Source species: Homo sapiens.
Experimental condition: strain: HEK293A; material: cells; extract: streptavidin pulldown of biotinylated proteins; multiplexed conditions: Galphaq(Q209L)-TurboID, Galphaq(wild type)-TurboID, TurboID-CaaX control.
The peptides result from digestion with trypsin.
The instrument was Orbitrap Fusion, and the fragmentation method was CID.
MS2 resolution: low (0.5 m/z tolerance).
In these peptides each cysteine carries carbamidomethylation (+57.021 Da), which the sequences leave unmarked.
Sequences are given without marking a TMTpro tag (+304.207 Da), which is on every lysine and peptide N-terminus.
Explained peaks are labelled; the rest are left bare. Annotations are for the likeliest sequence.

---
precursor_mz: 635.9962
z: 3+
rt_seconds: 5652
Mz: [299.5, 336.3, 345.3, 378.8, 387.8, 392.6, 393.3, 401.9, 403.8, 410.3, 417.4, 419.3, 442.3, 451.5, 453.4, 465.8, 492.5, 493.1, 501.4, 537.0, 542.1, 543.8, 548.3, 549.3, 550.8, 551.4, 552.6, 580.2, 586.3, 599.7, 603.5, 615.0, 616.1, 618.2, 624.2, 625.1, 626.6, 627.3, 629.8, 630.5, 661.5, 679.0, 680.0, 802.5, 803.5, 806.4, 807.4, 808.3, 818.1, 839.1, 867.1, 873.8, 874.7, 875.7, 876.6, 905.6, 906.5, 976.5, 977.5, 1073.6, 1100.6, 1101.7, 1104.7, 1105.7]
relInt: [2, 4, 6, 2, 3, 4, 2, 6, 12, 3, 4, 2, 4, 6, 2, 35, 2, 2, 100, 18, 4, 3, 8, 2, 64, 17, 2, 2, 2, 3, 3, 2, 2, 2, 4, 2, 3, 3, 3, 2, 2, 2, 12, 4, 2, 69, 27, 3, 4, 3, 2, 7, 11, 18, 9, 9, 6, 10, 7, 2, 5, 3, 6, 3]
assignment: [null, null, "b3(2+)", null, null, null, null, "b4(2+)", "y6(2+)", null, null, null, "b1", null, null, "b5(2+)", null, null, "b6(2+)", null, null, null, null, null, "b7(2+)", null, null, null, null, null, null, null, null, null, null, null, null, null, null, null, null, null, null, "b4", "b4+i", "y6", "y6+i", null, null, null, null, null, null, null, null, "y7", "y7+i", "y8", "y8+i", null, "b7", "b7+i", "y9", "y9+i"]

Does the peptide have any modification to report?
None to report.

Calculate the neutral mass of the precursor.
Take the m/z, subtract 1.00728, multiply what remains by 3, and you get 1904.967 Da.

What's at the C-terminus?
Arginine, R.

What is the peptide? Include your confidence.
HCSLQAVPEEIYR
Confidence: confident, 99%

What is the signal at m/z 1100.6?
Peak m/z 1100.6 -> b7: the first 7 residues (HCSLQAV), charge 1+.

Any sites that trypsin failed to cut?
There are none.

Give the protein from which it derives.
Protein scribble homolog (SCRIB, Q14160), residues 21 to 33.

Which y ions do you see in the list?
y6, y7, y8 and y9.